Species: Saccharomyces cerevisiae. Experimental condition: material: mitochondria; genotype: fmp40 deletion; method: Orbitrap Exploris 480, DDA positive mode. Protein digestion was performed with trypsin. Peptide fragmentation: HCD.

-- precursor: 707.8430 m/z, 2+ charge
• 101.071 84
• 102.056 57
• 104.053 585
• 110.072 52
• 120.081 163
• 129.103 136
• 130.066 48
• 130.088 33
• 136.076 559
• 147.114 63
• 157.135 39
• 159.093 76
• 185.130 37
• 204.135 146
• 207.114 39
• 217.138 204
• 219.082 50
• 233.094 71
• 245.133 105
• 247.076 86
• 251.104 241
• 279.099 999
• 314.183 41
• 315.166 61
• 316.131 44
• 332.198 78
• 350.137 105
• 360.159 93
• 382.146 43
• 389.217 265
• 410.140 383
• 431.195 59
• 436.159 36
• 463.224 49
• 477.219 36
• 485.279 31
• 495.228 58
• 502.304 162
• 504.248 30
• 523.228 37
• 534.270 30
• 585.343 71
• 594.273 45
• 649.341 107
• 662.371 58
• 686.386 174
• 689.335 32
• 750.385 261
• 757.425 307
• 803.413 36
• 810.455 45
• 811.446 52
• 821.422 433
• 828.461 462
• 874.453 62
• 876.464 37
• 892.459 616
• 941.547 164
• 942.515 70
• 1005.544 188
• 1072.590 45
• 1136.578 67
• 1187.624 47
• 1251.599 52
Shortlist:
1) YDMLAATM(+15.99)LGQGK | confident
Modified residues: oxidation on M8 | Monoisotopic mass: 1413.6632 Da | Precursor error: +5.8 ppm | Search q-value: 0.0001 | Protein: Delta-1-pyrroline-5-carboxylate dehydrogenase, mitochondrial (PUT2, P07275) | Measured neutral mass: 1413.671 Da
Ions assigned:
- Imm-Q, 101.071
- Imm-M, 104.053
- y1-H2O, 129.103
- y1-NH3, 130.088
- Imm-Y, 136.076
- y1, 147.114
- LA-CO internal, 157.135
- LA internal, 185.130
- y2, 204.135
- ML-CO internal, 217.138
- DM-CO internal, 219.082
- ML internal, 245.133
- DM internal, 247.076
- a2, 251.104
- b2, 279.099
- y3-H2O, 314.183
- y3-NH3, 315.166
- y3, 332.198
- DML internal, 360.159
- a3, 382.146
- y4, 389.217
- b3, 410.140
- DMLA internal, 431.195
- y5-NH3, 485.279
- a4, 495.228
- y5, 502.304
- b4, 523.228
- y6, 649.341
- y7-CH4SO, 686.386
- y7, 750.385
- y8-CH4SO, 757.425
- y8-H2O, 803.413
- y8, 821.422
- y9-CH4SO, 828.461
- y9-H2O, 874.453
- y9, 892.459
- y10-CH4SO, 941.547
- y10, 1005.544
- y11-CH4SO, 1072.590
- y11, 1136.578